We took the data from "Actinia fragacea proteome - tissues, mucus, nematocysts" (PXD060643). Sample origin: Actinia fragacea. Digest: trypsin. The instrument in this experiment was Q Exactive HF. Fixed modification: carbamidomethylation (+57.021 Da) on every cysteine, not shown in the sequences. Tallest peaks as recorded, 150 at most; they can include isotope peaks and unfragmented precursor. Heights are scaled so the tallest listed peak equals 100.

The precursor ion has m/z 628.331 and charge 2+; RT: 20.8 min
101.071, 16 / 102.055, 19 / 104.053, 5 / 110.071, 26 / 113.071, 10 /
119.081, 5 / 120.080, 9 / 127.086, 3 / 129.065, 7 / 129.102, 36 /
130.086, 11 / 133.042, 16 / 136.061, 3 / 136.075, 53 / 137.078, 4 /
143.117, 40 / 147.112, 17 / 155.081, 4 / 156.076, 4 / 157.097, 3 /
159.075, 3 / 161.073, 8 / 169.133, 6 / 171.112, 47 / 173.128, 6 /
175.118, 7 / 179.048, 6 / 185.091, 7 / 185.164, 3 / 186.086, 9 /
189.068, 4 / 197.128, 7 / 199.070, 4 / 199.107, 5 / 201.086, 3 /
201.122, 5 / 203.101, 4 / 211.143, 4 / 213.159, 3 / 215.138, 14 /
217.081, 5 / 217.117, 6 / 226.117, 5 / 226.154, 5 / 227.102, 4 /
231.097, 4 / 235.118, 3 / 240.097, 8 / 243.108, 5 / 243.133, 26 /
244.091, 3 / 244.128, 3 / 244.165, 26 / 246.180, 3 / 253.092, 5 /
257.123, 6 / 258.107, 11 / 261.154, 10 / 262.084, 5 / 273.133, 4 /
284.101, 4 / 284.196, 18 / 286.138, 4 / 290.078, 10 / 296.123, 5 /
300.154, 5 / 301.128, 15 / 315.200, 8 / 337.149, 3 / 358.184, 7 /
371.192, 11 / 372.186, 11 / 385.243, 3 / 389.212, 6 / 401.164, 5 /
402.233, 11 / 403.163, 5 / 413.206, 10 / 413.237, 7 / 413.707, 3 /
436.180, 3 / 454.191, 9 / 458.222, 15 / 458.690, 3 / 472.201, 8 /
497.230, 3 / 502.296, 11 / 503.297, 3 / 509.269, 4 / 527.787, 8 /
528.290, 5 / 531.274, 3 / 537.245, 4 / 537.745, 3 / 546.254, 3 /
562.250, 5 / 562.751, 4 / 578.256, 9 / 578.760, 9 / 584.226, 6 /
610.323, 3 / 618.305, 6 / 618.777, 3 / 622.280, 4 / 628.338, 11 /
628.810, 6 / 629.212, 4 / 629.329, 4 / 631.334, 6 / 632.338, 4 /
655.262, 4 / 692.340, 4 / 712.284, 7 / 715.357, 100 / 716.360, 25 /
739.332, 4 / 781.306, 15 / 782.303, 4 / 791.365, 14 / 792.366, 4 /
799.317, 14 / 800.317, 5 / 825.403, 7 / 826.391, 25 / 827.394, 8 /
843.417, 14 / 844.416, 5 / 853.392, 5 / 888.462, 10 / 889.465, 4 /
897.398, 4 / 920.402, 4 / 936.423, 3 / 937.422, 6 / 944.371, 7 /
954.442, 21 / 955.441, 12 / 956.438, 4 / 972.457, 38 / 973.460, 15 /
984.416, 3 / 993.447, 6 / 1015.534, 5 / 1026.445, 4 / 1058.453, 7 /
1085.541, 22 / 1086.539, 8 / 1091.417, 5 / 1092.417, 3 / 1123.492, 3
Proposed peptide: AVIEQPSESAPK (firm)
Elemental formula: C54H90N14O20
Calculated monoisotopic mass: 1254.6456 Da
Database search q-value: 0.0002
From protein: Claspin-like (LOC116292010, A0A6P8HR02)
Neutral mass: 1254.647 Da
Specificity: one end was not made by the enzyme
Residues the ladder does not order: A1-V2
What each peak is: y1 at 147.112, y2 at 244.165, y3 at 315.200, y4 at 402.233, y5 at 531.274, y6 at 618.305, y7 at 715.357, y7²⁺ at 358.184, y8 at 843.417, y9 at 972.457, y10 at 1085.541, b2 at 171.112, b3 at 284.196, b4 at 413.237, y1-H2O at 129.102, y1-NH3 at 130.086, y2-H2O at 226.154, y8-H2O at 825.403, y8-NH3 at 826.391, y8-H2O²⁺ at 413.206, y9-H2O at 954.442, a2 at 143.117, a4 at 385.243, internal IEQ at 371.192, internal PSES at 401.164, internal PSESA at 472.201, imm(Q) at 101.071, imm(E) at 102.055, y8-H2O²⁺+i at 413.707, y7+i at 716.360, y8-NH3+i at 827.394, y8+i at 844.416, y9-H2O+i at 955.441, y9-H2O+2i at 956.438, y9+i at 973.460, y10+i at 1086.539